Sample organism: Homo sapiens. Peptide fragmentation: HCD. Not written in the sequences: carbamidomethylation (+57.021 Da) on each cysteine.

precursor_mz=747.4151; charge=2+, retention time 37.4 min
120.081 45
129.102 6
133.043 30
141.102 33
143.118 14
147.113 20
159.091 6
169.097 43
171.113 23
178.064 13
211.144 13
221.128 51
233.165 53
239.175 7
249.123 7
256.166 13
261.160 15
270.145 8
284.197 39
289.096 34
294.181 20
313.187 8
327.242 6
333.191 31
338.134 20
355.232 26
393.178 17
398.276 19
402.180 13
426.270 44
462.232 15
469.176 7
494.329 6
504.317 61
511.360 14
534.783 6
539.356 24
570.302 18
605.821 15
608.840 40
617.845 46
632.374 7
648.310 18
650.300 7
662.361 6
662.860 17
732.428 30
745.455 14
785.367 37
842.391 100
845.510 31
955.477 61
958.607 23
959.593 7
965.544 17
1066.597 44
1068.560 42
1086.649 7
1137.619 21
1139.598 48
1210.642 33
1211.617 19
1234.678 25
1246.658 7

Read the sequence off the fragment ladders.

Precursor (2+) at m/z 747.4151: neutral mass 1492.816 Da.

y-ion ladder, read starting at the C-terminus, from H2O plus a proton (19.018):
y(n) 333.191: +314.173 = possibly K + W (order not shown)
y(n) 462.232: +129.041 = E
y(n) 648.310: +186.078 = W
y(n) 785.367: +137.057 = H
y(n) 842.391: +57.024 = G
y(n) 955.477: +113.086 = L/I
y(n) 1068.560: +113.083 = L/I
y(n) 1139.598: +71.038 = A
y(n) 1210.642: +71.044 = A
Spacing between the final y ion and MH+: 283.18 = a gap of unknown composition

b series, N-terminal residue first, counted from a proton (1.007):
b2 171.113: +170.106 = possibly A + V, or G + L/I (order not shown)
b3 284.197: +113.084 = L/I
b4 355.232: +71.035 = A
b5 426.270: +71.038 = A
b6 539.356: +113.086 = L/I

That gives <gap 170.106>LAALLGHWE<gap 314.173>; these steps do not settle the rest. Mass does not tell L from I, so L stands for either.

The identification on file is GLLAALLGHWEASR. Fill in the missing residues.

GL accounts for the 170.106 gap (calc. 170.106).
ASR accounts for the 314.173 gap (calc. 314.170).
Peptide mass: 1492.815 Da (calculated).

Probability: 99%
Fragment annotation: y3 = 333.19; y4 = 462.23; y5 = 648.31; y6 = 785.37; y7 = 842.39; y8 = 955.48; y9 = 1068.56; y9^2 = 534.78; y10 = 1139.60; y10^2 = 570.30; y11 = 1210.64; y11^2 = 605.82; y12^2 = 662.36; b2 = 171.11; b3 = 284.20; b4 = 355.23; b5 = 426.27; b6 = 539.36; a2 = 143.12; a4 = 327.24; a5 = 398.28; a6 = 511.36; int LAA = 256.17; immonium W = 159.09